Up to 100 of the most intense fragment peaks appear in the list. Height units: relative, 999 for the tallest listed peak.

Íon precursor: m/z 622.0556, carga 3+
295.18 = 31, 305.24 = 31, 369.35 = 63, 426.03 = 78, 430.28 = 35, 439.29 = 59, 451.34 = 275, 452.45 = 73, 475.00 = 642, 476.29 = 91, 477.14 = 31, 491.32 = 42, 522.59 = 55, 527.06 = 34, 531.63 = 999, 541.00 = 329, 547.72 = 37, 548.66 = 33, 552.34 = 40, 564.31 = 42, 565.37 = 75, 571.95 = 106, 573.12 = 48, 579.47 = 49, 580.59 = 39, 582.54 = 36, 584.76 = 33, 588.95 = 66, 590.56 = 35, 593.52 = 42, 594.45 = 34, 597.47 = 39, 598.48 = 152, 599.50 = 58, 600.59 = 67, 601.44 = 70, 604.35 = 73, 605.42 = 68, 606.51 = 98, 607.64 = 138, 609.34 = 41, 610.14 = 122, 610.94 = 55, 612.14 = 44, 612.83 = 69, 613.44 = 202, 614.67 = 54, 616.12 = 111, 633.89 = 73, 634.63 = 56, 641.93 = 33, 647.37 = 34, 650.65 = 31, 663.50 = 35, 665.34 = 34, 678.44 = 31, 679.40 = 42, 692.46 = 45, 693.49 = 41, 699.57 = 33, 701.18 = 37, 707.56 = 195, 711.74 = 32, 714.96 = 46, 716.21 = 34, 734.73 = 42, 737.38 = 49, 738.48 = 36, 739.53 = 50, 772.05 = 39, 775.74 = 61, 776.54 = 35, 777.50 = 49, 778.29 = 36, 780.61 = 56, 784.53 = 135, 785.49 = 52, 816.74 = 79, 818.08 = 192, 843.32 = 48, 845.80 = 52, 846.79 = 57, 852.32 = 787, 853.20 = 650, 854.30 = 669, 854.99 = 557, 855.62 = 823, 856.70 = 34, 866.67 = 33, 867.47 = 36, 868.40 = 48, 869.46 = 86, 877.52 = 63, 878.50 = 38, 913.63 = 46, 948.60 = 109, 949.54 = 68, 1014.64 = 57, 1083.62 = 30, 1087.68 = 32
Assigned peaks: y_1 +K[TMTpro] = 451.34 | y_2 +F = 598.48 | y_3 +W = 784.53 | y_4 +E = 913.63 | y_5 +T = 1014.64 | b_3++ +[TMTpro]-K[TMTpro]LT = 476.29 | b_4++ +E = 541.00 | b_6++ +WF = 707.56 | prec-H2O+++ = 616.12 | y_1 iso1 = 452.45 | y_2 iso1 = 599.50 | y_3 iso1 = 785.49
Proposed sequence: [TMTpro]-K[TMTpro]LTEWFK[TMTpro]
Posterior probability: 99%
Molecular formula: C71[13C]21H145N13[15N]6O20; Calculated monoisotopic mass: 1863.1440 Da; Precursor mass error: +0.5 ppm; Explained intensity: 14%; Bonds covered: 5 of 6; Protein: Stalled ribosome sensor GCN1 (GCN1, Q92616); Location: 424-430; Order not fixed by the main ion series: K1-L2

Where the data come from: The sample originates from Homo sapiens. Proteolysis was carried out with trypsin. Instrument: Orbitrap Fusion Lumos; fragmentation: CID. Expect fragment mass errors of up to 0.5 m/z.